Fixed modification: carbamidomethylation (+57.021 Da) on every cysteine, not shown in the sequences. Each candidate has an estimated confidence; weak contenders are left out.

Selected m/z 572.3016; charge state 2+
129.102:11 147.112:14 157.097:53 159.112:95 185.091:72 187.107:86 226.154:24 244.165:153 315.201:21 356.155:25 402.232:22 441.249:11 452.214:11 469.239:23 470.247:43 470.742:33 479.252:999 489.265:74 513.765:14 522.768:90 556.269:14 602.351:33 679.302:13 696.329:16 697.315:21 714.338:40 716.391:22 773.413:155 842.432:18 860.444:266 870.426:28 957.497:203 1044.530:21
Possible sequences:
1. VSPSGNISSAPK, 0.99
Modifications: none; Calculated mass: 1142.5932 Da; Intensity explained: 95%; Neutral mass: 1142.589 Da
Explained peaks:
- 479.252: y10 2+
- 860.444: y9
- 957.497: y10
- 773.413: y8
- 244.165: y2
- 159.112: a2
- 522.768: y11 2+
- 187.107: b2
- 489.265: y5
- 185.091: int(SP)
- 157.097: int(SP-CO)
- 470.247: y10-H2O 2+
- 470.742: y10-NH3 2+
- 602.351: y6
- 356.155: int(PSGN)
- 226.154: y2-H2O
- 469.239: int(PSGNI)
- 402.232: y4
- 716.391: y7
- 1044.530: y11
- 315.201: y3
- 842.432: y9-H2O
- 147.112: y1
- 556.269: int(PSGNIS)
- 513.765: y11-H2O 2+
- 129.102: y1-H2O

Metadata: Conditions of this sample: run type: standard. Ion dissociation was performed by HCD. These are synthetic peptides, not a digest.